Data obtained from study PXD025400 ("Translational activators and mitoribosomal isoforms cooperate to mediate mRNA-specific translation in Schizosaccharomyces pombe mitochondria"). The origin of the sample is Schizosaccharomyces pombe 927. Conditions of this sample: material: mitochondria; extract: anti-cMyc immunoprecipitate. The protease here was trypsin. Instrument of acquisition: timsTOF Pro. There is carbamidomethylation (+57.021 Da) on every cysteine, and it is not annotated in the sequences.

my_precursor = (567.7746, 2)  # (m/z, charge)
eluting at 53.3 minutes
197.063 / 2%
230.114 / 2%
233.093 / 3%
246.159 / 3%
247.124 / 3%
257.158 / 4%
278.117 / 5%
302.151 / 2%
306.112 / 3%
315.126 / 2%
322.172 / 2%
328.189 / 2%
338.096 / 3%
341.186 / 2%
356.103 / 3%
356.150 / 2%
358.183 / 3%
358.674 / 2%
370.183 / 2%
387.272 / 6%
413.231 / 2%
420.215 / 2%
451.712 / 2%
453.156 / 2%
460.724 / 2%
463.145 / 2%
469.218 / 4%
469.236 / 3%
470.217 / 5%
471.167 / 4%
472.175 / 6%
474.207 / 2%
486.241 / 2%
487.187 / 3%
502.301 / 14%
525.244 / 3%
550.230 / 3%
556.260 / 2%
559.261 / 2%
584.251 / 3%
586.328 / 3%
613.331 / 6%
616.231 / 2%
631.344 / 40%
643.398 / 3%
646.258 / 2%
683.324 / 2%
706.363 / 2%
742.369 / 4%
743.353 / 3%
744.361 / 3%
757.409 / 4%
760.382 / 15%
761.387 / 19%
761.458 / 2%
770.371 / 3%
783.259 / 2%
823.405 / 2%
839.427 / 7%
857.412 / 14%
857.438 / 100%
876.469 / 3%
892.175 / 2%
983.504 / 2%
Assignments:
  857.438 y7
  631.344 y5
  760.382 y6
  502.301 y4
  839.427 y7-H2O
  613.331 y5-H2O
  387.272 y3
  278.117 b2
  257.158 y2-NH3
  742.369 y6-H2O
  487.187 b4-NH3
  743.353 y6-NH3
  486.241 y8(2+)
  420.215 y7-H2O(2+)
  328.189 int(DLV)
  616.231 b5-NH3
  683.324 int(PEEDLV)
  559.261 parent-NH3(2+)
Sequence: YNPEEDLVR (0.99)
Modified residues: none; Molecular formula: C49H75N13O18; Calculated mass: 1133.5353 Da; Precursor mass error: -0.6 ppm; Intensity explained: 59%; Bond coverage: 6 of 8; From protein: Small ribosomal subunit protein mS35 (rsm24, Q09705); Residues: 159-167; Taxon: Schizosaccharomyces pombe; Precursor neutral mass: 1133.535 Da